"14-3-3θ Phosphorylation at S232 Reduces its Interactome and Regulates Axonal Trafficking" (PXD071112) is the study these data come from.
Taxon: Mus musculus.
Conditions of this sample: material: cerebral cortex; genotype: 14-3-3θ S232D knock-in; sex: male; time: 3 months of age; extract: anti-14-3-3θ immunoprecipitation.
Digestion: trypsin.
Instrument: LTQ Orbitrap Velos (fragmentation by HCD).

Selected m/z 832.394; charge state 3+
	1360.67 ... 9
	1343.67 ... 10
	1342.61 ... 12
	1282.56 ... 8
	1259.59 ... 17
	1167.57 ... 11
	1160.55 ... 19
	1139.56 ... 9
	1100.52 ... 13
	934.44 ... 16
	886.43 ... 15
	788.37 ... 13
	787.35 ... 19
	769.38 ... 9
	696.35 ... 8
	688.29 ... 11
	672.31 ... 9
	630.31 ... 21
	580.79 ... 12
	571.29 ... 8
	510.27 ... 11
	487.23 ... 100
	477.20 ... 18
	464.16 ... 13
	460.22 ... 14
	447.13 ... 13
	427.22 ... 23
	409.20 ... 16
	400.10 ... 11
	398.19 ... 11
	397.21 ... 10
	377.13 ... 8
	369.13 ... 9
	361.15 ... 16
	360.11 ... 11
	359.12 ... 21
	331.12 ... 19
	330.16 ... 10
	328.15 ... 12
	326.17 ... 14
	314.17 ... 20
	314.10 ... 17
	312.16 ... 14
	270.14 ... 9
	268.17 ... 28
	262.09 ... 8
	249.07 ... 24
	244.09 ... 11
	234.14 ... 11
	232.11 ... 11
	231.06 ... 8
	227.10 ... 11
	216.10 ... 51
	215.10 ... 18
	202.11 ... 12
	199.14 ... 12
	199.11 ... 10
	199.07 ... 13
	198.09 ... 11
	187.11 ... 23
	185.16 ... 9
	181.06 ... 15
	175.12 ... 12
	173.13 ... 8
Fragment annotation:
249.07	y2
377.13	y3
464.16	y4
330.16	b3
477.20	b4
934.44	b8
1160.55	b10
580.79	b10(2+)
630.31	b11(2+)
1360.67	b12
231.06	y2-18
359.12	y3-18
360.11	y3-17
447.13	y4-17
199.07	b2-18
312.16	b3-18
1343.67	b12-17
672.31	b12-17(2+)
314.17	internal VVD
326.17	internal PEV
328.15	internal TPE
331.12	internal SQD
361.15	internal VTC[+57.0215]
427.22	internal TPEV
460.22	internal VTC[+57.0215]V
ID: DTLM[+15.9949]ISRTPEVTC[+57.0215]VVVDVSQDD, probability 0.90
PTMs: oxidation on M4 and carbamidomethylation on C13
Chemical formula: C102H171N27O41S2
Theoretical neutral mass: 2494.1567 Da
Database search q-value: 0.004
Cleavage: one end was not made by the enzyme
Stretches of unproven order: D1-L3, I5-T8, P9-E10, C13-V18